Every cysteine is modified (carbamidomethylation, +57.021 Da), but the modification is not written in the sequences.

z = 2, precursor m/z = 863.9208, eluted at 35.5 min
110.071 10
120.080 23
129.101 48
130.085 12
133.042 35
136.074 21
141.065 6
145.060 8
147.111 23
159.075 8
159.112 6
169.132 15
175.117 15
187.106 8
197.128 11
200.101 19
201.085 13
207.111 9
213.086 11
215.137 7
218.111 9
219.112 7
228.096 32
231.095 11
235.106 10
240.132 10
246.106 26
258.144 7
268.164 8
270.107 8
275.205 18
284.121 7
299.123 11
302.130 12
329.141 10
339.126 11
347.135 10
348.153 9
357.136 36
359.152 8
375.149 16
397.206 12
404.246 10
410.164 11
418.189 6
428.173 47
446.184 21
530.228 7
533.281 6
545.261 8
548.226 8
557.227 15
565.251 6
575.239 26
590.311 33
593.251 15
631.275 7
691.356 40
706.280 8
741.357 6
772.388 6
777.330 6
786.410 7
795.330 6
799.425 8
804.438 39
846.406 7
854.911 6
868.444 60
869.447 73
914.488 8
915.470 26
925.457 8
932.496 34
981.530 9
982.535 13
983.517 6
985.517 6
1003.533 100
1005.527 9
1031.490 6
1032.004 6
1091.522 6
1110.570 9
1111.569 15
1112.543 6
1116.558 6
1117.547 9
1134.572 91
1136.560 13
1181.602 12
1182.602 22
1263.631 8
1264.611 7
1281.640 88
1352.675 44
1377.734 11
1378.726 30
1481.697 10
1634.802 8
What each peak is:
y1: 147.111
y2: 275.205
y3: 404.246
y5: 590.311
y6: 691.356
y7: 804.438
y8: 932.496
y9: 1003.533
y10: 1134.572
y11: 1281.640
y12: 1352.675
y13^2: 741.357
b2: 145.060
b3: 246.106
b4: 375.149
b5: 446.184
b6: 593.251
b8: 795.330
y1-H2O: 129.101
y1-NH3: 130.085
y8-H2O: 914.488
y8-NH3: 915.470
y9-H2O: 985.517
y10-H2O: 1116.558
y10-NH3: 1117.547
y11-H2O: 1263.631
y11-NH3: 1264.611
b3-H2O: 228.096
b4-H2O: 357.136
b5-H2O: 428.173
b6-H2O: 575.239
b7-H2O: 706.280
a3: 218.111
a5: 418.189
p-H2O^2: 854.911
internal-GT-H2O: 141.065
internal-GT: 159.075
internal-LT-H2O: 197.128
internal-AQ: 200.101
internal-EA: 201.085
internal-TE-H2O: 213.086
internal-LT: 215.137
internal-AF: 219.112
internal-TE: 231.095
internal-EK-H2O: 240.132
internal-EK: 258.144
internal-TEA-H2O: 284.121
internal-TEA: 302.130
internal-EAF: 348.153
internal-GTEA: 359.152
immonium F: 120.080
Match: SGTEAFMAQLTGEEKK
Certainty: very high
Lower-ranked matches: none
Theoretical neutral mass: 1725.8244 Da | Explained intensity: 63% | Cleavages seen: 13 of 15 | Order not fixed by the main ion series: S1-G2, G12-E13
Probable co-eluting peptide: SVCPVAELPPEIEQR (2+, m/z 862.44): y1 175.117, b2 187.106, b3 347.135, y7 868.444, y8 981.530, y9 1110.570, y10 1181.602

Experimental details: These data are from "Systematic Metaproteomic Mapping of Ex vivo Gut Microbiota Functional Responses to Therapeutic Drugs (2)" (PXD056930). Experimental condition: organism: human gut metagenome; material: feces (ex vivo cultured gut microbiota). Proteolysis was carried out with trypsin. These are HCD spectra acquired on Orbitrap Exploris 480.